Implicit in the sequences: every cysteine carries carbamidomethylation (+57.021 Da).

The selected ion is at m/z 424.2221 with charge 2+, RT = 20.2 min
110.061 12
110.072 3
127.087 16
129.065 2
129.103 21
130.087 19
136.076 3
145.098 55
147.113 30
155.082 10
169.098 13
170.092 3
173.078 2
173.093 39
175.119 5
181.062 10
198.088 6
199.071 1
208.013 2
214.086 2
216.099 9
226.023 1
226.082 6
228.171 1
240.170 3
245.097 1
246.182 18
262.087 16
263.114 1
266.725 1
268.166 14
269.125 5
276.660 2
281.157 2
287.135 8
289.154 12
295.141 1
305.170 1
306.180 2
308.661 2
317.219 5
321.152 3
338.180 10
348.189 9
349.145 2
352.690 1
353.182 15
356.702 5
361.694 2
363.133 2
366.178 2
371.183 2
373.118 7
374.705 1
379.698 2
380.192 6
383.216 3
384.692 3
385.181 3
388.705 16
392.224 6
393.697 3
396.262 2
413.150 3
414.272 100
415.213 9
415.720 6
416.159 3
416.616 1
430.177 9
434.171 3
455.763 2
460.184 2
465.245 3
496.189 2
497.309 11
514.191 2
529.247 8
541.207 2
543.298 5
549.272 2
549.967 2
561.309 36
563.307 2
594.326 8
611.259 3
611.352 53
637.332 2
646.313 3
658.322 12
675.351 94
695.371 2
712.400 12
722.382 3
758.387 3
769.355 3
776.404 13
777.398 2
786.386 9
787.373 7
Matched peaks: 414.272 y4+; 675.351 y6+; 145.098 a2+; 611.352 y6-CH4SO+; 173.093 b2+; 561.309 y5+; 147.113 y1+; 129.103 y1-H2O+; 130.087 y1-NH3+; 246.182 y2+; 262.087 int NM(+15.99); 388.705 y7++; 268.166 int PAV; 776.404 y7+; 169.098 int PA; 712.400 y7-CH4SO+; 658.322 y6-NH3+; 497.309 y5-CH4SO+; 155.082 b2-H2O+; 338.180 y6++; 415.213 p-H2O++; 216.099 int TN; 430.177 int NM(+15.99)PA; 287.135 b3+; 198.088 int TN-H2O; 392.224 p-CH4SO++; 380.192 y7-NH3++; 269.125 b3-H2O+; 317.219 y3+; 356.702 y7-CH4SO++; 416.159 b4-H2O+; 434.171 b4+; 758.387 y7-H2O+; 281.157 y5++; 637.332 b7-CH4SO+; 379.698 y7-H2O++; 363.133 int TNM(+15.99); 306.180 y6-CH4SO++; 460.184 int TNM(+15.99)P; 396.262 y4-H2O+; 245.097 int M(+15.99)P; 228.171 y2-H2O+
Candidate: ATNM(+15.99)PAVK
Est. probability: 99%
Modifications: oxidation on M4
Formula: C35H62N10O12S
Intensity explained: 75%
Cleavages seen: 7 of 7
From protein: Squalene synthase (FDFT1, P37268)
Organism: Homo sapiens

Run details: The sample under study is from Homo sapiens. Fragmentation | HCD.